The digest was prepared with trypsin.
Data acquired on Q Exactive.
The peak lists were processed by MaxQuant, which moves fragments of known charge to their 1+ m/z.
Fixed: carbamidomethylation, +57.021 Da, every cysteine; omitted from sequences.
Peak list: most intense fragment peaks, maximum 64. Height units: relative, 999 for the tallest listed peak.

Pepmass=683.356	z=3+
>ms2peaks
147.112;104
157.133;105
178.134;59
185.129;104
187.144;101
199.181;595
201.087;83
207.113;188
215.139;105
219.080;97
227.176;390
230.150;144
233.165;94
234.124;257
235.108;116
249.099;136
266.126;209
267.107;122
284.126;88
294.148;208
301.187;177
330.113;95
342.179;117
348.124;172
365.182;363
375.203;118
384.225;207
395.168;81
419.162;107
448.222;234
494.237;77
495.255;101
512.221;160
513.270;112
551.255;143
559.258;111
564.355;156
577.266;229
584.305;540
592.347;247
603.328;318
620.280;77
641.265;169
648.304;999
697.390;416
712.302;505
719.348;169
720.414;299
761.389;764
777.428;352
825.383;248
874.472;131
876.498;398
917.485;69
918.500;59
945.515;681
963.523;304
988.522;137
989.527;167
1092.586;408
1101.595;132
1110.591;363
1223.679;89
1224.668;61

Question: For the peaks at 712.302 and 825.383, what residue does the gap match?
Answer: The residue matching the gap of 113.081 is leucine or isoleucine (L/I), residue mass 113.084.

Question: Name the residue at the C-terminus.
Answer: Lysine, K.

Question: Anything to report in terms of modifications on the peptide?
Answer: Yes, the peptide is modified: oxidation on M15 and oxidation on M17.

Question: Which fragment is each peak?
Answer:
147.112  y1
294.148  y2
365.182  y3
512.221  y4
641.265  y5
712.302  y6
825.383  y7
227.176  b2
592.347  b5
720.414  b6
777.428  b7
876.498  b8
963.523  b9
1110.591  b10
1223.679  b11
230.150  y2-CH4SO
301.187  y3-CH4SO
448.222  y4-CH4SO
577.266  y5-CH4SO
648.304  y6-CH4SO
761.389  y7-CH4SO
874.472  y8-CH4SO
945.515  b9-H2O
1092.586  b10-H2O
199.181  a2
564.355  a5
157.133  internal LA-CO
185.129  internal LA
201.087  internal AE
207.113  internal SF-CO
219.080  internal M[Oxidation]A
235.108  internal SF
249.099  internal EH-H2O
266.126  internal HQ
267.107  internal EH
330.113  internal AEM[Oxidation]-H2O
348.124  internal AEM[Oxidation]
395.168  internal EHQ
419.162  internal AEM[Oxidation]A
494.237  internal VEHQ

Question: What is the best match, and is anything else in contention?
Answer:
1. LLVEHQGVSFLLAEM[Oxidation]AM[Oxidation]K	confident